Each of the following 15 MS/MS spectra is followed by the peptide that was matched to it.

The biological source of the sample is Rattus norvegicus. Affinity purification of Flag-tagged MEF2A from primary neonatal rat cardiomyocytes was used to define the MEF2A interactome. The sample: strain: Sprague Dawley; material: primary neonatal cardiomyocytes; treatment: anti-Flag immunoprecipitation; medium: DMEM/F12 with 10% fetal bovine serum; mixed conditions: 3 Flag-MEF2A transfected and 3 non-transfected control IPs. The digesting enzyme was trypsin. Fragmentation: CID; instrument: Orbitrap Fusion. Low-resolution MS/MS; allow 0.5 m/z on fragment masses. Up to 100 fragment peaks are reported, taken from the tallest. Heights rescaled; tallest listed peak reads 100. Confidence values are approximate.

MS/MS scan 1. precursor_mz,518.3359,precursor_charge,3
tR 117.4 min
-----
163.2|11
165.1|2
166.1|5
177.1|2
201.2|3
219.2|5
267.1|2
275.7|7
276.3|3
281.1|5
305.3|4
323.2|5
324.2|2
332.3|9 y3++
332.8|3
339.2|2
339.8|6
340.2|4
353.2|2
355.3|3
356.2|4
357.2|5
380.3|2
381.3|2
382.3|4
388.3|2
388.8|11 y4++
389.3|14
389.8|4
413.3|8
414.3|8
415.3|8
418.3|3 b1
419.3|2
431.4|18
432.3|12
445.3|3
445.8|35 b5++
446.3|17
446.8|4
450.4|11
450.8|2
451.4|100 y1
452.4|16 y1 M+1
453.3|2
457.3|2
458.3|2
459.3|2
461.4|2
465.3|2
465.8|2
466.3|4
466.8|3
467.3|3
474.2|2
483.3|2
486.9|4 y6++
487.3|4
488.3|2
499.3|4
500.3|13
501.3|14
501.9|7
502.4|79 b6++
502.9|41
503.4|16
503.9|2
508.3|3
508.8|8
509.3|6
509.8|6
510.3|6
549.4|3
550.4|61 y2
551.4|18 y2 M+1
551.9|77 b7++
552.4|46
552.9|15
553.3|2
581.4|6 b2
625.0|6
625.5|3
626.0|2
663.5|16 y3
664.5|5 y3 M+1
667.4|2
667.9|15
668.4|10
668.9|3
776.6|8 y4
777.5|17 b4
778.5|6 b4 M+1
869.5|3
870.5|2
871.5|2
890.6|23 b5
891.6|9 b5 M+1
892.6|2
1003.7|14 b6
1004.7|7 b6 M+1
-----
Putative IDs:
  [+304.2054]-LYPVLLVK[+304.2054] [0.98]
Calculated monoisotopic mass: 1552.0214 Da
Species: Rattus norvegicus

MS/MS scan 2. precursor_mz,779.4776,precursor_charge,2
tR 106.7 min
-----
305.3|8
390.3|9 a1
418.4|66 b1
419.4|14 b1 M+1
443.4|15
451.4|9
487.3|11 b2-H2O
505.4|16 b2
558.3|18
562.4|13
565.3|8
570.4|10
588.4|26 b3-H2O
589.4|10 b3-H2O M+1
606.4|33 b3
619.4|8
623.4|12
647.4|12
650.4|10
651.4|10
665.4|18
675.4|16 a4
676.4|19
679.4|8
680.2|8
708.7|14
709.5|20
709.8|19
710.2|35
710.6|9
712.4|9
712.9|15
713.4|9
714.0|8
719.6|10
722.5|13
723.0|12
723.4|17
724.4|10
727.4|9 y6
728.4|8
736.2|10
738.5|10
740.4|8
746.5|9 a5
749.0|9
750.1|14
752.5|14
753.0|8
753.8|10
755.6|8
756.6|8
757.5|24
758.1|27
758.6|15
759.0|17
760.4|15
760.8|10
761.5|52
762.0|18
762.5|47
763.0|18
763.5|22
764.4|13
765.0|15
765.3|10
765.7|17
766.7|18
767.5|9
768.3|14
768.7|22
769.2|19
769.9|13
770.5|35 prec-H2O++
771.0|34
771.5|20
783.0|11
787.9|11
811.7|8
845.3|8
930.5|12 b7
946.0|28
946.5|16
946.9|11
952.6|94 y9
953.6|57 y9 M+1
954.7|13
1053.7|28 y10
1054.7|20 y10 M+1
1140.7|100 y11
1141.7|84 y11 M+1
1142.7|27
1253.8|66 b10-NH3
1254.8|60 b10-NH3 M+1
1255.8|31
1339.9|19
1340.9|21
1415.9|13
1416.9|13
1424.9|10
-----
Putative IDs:
  [+304.2054]-LSTPAGVQVILR [0.90]
Calculated monoisotopic mass: 1556.9557 Da
Species: Rattus norvegicus

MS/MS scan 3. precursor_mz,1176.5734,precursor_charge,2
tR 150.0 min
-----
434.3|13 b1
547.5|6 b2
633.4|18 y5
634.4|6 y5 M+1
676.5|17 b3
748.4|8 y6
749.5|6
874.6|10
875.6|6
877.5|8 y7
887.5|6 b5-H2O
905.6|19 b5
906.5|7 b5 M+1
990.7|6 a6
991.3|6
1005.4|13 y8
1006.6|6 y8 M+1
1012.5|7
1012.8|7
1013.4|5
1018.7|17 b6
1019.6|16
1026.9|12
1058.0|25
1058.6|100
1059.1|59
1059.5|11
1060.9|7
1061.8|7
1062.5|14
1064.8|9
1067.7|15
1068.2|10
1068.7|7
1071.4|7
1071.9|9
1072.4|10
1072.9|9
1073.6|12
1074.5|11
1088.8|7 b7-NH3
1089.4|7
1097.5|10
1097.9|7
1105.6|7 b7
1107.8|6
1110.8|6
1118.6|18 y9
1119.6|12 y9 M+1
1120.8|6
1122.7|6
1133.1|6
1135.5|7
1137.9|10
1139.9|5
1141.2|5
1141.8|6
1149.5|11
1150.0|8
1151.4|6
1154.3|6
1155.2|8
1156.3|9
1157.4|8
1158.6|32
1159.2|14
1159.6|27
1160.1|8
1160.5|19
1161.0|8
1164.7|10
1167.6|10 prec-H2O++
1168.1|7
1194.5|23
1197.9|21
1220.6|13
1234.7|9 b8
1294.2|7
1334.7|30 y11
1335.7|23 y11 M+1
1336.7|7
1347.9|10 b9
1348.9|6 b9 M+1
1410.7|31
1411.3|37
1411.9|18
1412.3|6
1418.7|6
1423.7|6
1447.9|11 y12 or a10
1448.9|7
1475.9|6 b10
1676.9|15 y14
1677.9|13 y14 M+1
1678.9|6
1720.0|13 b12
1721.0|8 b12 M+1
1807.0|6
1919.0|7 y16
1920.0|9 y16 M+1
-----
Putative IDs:
  [+304.2054]-ELETQISELQEDLESER [0.99]
Calculated monoisotopic mass: 2351.1647 Da
Species: Rattus norvegicus

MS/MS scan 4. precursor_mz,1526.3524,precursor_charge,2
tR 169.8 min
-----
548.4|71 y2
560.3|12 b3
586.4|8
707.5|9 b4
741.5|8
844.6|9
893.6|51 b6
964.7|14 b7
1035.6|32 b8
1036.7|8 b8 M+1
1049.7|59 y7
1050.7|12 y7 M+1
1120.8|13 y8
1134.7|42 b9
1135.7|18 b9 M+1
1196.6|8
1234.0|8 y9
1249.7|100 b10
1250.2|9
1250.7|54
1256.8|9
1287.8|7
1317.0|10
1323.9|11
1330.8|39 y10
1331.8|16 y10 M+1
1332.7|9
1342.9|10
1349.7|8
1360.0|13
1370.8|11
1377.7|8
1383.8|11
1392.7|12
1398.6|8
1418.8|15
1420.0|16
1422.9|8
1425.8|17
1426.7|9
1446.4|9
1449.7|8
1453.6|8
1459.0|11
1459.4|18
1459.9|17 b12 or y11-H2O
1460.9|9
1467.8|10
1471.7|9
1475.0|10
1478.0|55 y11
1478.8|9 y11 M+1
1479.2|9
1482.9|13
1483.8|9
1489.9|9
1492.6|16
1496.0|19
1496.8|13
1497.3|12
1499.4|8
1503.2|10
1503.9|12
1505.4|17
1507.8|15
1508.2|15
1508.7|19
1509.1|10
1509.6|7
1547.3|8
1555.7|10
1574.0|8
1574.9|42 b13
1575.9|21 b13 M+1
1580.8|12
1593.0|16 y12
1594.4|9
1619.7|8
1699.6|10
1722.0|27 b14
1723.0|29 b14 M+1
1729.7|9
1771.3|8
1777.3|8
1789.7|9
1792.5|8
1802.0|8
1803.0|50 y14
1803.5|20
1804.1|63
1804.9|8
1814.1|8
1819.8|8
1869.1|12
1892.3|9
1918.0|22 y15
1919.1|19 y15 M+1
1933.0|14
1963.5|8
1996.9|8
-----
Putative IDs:
  [+304.2054]-IAAFADAAVDPIDFPLAPAYAVPK[+304.2054] [0.99]
Calculated monoisotopic mass: 3050.6942 Da
Species: Rattus norvegicus

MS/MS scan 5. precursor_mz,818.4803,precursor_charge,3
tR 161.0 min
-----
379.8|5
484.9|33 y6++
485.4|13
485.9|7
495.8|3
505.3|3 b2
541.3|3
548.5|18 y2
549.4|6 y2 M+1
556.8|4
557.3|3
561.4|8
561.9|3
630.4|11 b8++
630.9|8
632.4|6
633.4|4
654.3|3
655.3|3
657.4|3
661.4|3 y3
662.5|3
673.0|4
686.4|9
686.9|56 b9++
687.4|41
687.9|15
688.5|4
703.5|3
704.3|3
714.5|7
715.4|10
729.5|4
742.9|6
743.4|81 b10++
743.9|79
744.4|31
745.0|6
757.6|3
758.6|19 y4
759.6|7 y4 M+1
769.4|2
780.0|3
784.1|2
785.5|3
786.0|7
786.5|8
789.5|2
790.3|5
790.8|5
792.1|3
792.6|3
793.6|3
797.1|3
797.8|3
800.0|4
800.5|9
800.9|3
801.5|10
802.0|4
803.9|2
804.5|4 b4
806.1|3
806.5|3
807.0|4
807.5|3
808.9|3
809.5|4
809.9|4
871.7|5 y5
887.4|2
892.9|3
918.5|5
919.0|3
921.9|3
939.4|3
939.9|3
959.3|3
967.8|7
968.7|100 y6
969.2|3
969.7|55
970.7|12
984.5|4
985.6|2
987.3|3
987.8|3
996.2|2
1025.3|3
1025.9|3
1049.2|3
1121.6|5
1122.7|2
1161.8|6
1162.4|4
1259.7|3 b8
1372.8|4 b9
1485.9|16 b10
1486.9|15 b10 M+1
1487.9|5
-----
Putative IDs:
  [+304.2054]-TVLWNPEDLIPLPIPK[+304.2054] [0.99]
Calculated monoisotopic mass: 2452.4555 Da

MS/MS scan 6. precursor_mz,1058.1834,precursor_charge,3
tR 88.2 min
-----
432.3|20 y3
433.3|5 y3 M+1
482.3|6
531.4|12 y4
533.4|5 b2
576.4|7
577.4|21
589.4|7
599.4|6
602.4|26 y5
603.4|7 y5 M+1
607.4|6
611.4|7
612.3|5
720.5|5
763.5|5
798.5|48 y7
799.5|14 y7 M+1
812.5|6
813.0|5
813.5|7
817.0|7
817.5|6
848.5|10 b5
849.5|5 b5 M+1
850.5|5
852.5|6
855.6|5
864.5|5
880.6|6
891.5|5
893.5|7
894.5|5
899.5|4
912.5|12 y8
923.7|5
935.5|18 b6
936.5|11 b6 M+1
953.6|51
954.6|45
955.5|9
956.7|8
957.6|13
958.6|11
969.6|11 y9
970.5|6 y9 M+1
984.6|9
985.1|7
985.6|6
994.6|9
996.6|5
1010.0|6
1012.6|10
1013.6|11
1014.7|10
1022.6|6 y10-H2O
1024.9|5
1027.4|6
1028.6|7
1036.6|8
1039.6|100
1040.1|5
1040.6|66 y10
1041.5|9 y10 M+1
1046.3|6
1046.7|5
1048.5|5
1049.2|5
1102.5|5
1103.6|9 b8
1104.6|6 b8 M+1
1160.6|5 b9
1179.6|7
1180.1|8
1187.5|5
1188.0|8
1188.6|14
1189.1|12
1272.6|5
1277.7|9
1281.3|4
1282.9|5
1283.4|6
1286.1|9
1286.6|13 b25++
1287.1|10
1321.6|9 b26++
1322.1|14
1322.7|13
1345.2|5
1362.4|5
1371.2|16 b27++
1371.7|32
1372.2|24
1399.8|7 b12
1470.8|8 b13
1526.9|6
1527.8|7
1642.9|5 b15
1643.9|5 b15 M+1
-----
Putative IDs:
  [+304.2054]-VEGEESPAGPAAATASSNSDAGNPVAVQER [0.99]
Calculated monoisotopic mass: 3171.5223 Da
Species: Rattus norvegicus

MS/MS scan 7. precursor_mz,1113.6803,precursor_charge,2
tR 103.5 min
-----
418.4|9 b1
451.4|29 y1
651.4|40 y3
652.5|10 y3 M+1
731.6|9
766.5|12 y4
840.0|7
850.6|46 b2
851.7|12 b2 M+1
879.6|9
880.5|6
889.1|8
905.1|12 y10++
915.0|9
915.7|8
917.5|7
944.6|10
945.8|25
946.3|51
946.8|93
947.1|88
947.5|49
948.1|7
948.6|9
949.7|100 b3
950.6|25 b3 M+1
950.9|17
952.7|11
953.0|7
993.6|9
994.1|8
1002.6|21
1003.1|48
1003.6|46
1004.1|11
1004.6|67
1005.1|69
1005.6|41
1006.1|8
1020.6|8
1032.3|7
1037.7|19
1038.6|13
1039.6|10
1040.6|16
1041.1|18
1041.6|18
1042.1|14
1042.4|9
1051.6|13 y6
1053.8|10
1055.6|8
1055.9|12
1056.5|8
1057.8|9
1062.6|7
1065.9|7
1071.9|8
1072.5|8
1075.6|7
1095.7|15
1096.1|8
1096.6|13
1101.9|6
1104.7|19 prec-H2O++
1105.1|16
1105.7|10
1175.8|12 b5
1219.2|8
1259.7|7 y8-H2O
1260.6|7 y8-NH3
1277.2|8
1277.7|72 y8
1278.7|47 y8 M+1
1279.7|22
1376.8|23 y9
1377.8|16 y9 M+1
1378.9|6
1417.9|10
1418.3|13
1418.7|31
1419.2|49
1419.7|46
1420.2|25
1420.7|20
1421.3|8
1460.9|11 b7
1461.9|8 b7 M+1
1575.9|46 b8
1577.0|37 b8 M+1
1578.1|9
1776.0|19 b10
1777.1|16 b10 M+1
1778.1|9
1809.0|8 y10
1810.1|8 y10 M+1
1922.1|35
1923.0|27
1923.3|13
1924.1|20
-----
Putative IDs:
  [+304.2054]-LK[+304.2054]VPEWVDTVK[+304.2054] [0.99]
Calculated monoisotopic mass: 2225.3552 Da

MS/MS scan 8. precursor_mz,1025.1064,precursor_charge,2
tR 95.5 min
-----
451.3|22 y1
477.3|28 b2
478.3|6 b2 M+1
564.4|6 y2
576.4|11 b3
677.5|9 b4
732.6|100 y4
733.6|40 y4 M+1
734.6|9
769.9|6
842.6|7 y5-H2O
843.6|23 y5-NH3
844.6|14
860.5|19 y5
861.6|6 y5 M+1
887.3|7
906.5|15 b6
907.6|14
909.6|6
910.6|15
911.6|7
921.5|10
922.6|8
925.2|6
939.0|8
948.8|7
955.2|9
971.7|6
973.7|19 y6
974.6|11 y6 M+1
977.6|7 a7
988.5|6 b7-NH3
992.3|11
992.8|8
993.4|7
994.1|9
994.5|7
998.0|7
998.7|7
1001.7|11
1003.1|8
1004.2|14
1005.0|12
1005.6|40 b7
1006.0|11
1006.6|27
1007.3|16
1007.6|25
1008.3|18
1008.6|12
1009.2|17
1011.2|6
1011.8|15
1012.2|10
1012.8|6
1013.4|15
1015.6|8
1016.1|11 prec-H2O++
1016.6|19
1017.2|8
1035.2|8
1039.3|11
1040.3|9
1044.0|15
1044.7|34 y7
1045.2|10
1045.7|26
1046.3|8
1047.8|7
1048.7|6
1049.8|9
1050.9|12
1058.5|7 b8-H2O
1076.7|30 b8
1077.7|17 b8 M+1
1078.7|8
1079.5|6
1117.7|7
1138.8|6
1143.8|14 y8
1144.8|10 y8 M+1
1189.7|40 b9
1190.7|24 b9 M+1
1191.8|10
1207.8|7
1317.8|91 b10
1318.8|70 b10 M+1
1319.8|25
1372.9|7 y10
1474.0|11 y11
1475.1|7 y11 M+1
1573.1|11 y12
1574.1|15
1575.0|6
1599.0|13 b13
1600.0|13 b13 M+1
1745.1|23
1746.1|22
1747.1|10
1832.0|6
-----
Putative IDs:
  [+304.2054]-GDVTTQVALQPALK[+304.2054] [0.99]
Calculated monoisotopic mass: 2048.2091 Da
Species: Rattus norvegicus

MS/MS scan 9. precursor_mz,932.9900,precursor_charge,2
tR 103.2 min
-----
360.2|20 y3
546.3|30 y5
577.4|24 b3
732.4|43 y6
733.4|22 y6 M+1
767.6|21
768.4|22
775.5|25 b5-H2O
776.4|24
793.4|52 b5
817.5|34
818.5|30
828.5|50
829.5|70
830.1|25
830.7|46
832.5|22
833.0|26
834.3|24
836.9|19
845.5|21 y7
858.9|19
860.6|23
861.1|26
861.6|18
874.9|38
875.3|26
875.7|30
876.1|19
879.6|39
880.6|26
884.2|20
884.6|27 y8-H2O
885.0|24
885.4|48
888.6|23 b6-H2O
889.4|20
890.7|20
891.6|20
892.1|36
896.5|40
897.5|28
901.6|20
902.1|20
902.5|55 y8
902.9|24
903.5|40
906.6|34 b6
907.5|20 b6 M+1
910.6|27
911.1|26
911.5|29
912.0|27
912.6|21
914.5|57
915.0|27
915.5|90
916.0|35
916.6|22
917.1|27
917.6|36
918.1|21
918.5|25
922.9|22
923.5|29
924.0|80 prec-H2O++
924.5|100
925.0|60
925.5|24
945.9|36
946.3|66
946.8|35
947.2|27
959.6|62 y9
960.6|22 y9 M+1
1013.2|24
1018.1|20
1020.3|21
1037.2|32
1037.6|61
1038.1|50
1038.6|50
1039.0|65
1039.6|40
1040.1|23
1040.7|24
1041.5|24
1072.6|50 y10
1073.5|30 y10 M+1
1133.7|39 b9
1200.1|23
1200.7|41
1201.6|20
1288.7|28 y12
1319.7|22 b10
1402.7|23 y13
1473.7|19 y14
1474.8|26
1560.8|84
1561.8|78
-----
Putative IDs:
  [+304.2054]-SANSELGGIWSVGQR [0.99]
Calculated monoisotopic mass: 1863.9746 Da

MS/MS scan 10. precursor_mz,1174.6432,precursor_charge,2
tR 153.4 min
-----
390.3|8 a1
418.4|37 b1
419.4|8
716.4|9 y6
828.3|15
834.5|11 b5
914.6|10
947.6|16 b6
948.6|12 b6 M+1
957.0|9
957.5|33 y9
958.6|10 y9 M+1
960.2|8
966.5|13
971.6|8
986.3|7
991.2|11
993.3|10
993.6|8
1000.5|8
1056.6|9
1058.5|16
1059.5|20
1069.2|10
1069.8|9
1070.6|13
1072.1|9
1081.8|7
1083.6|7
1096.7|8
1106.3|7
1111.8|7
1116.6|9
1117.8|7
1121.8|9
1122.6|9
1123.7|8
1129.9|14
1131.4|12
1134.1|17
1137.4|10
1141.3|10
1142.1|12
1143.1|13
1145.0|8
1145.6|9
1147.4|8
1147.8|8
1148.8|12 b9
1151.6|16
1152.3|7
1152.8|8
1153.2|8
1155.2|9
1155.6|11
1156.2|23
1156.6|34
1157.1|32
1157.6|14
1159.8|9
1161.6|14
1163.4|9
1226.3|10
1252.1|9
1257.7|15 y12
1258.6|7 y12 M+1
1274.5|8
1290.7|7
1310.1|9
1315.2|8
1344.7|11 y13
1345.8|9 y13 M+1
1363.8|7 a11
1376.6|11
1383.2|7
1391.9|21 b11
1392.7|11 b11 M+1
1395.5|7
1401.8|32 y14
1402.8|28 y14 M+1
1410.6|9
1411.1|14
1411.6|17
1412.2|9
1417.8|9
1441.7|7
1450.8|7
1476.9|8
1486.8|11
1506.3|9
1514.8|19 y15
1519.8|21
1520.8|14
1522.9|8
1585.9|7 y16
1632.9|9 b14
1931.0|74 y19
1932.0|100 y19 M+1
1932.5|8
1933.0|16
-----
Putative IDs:
  [+304.2054]-LPFTALGSGQDAAVALLEDR [0.99]
Calculated monoisotopic mass: 2347.2690 Da
Species: Rattus norvegicus

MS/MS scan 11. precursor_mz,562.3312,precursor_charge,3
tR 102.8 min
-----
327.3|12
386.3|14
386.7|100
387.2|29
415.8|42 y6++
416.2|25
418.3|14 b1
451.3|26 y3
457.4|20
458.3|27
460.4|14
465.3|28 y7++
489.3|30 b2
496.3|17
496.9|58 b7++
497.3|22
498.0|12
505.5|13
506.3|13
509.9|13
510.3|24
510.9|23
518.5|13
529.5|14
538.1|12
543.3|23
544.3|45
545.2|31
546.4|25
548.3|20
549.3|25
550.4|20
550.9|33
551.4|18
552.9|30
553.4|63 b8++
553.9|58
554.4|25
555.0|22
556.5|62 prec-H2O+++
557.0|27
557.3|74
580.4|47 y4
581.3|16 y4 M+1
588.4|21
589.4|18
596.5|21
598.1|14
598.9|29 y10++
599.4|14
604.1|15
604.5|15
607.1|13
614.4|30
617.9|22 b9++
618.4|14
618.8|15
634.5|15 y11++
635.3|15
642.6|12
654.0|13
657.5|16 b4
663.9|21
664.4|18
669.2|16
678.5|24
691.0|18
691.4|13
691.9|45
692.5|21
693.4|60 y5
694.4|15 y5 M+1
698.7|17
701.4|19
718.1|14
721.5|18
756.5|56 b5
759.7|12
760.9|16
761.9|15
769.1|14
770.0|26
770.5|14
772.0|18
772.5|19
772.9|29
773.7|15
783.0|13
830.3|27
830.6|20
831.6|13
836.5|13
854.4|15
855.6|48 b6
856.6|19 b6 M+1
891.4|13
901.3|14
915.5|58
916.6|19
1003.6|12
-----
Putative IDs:
  [+304.2054]-IAPAVVHIELYR [0.99]
Calculated monoisotopic mass: 1683.9979 Da
Species: Rattus norvegicus

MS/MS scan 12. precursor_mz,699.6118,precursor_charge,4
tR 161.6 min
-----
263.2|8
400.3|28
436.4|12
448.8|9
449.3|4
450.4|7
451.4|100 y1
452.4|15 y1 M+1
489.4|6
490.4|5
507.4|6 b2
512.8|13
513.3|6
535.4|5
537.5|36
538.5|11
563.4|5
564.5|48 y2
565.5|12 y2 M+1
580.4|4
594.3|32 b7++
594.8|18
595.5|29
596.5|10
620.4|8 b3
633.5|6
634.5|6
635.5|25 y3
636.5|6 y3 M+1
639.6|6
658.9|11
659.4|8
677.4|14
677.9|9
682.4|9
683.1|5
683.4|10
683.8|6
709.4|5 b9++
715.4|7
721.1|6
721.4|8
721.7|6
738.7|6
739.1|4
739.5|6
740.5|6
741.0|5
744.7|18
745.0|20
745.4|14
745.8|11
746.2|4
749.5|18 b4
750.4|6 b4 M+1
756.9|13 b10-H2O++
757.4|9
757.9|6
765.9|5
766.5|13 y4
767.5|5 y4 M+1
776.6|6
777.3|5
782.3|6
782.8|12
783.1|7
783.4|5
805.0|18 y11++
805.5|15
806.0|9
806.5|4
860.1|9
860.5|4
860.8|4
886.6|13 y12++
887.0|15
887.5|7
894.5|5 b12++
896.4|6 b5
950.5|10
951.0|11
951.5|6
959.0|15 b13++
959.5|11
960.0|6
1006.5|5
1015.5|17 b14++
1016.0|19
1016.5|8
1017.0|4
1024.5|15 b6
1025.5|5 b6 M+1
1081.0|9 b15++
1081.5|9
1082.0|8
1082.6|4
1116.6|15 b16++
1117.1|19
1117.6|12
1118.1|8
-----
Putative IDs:
  [+304.2054]-SDLEM[+15.9949]QYETLQEELMALK[+304.2054] [0.99]
Calculated monoisotopic mass: 2794.4230 Da
Species: Homo sapiens

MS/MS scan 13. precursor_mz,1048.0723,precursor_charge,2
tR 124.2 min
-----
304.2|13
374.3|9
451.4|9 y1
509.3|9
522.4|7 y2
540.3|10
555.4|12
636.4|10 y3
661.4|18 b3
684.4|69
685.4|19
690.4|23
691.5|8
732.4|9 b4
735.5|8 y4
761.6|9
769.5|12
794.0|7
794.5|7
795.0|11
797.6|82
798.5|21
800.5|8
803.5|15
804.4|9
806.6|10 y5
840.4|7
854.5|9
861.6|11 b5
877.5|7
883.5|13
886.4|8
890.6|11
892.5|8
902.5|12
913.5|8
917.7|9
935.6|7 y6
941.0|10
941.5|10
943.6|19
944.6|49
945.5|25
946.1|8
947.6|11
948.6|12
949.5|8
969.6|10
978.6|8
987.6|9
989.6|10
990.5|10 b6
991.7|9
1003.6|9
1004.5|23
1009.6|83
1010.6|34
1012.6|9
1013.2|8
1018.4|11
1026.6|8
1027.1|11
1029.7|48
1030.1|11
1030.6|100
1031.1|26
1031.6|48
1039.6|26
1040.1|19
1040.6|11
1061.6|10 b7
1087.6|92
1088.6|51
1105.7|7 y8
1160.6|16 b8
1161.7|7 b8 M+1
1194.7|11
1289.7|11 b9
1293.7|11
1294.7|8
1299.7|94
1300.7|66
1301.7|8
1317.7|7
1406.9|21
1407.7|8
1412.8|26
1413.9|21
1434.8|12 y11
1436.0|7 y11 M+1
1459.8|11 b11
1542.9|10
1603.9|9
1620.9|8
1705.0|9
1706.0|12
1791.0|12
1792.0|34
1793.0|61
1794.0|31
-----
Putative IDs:
  [+304.2054]-LQDAEEAVEAVNAK[+304.2054] [0.90]
Calculated monoisotopic mass: 2094.1418 Da

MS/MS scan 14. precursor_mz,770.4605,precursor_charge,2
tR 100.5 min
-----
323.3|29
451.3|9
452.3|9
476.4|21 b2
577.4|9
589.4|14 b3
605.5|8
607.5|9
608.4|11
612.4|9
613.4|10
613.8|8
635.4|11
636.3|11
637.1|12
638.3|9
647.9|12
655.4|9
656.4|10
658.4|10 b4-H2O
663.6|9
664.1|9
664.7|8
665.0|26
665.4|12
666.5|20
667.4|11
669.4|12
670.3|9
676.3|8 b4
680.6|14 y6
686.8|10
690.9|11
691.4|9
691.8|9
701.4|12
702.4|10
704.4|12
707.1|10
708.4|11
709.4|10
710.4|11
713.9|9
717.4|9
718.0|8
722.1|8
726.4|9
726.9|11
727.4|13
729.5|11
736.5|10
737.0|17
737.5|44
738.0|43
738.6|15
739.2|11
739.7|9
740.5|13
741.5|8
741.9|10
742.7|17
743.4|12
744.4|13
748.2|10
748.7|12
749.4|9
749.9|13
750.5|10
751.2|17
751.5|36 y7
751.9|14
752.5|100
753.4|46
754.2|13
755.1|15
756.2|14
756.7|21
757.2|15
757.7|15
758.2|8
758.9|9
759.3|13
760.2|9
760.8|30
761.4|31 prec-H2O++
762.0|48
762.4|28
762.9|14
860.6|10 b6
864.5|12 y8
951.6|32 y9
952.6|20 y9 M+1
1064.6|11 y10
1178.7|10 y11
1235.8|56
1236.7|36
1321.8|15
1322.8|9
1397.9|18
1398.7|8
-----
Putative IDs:
  [+304.2054]-GNISIAHLLAAR [0.90]
Calculated monoisotopic mass: 1538.9200 Da
Species: Rattus norvegicus

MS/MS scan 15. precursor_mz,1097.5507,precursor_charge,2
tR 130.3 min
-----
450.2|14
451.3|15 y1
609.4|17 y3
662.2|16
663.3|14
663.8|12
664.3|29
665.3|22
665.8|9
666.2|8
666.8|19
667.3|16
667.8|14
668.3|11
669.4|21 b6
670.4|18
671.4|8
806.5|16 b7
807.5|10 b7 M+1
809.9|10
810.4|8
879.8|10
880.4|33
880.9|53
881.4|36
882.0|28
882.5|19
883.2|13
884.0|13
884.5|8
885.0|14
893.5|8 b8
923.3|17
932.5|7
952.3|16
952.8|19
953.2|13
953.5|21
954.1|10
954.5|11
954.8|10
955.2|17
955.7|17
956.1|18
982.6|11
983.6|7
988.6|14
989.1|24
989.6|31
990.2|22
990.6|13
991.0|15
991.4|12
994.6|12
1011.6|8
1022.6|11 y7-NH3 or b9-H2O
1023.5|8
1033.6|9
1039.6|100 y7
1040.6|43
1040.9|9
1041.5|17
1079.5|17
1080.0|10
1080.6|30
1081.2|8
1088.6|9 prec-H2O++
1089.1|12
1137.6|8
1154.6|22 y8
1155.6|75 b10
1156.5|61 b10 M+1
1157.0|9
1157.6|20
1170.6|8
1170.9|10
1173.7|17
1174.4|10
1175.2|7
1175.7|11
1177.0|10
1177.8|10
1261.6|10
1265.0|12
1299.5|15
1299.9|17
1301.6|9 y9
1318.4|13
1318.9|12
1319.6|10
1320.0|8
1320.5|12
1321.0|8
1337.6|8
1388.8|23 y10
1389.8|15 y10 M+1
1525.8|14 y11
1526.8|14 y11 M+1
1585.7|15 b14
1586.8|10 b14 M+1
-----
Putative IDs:
  [+42.0106]-SAIQNLHSFDPFADASK[+304.2054] [0.90]
Calculated monoisotopic mass: 2193.1009 Da
Species: Rattus norvegicus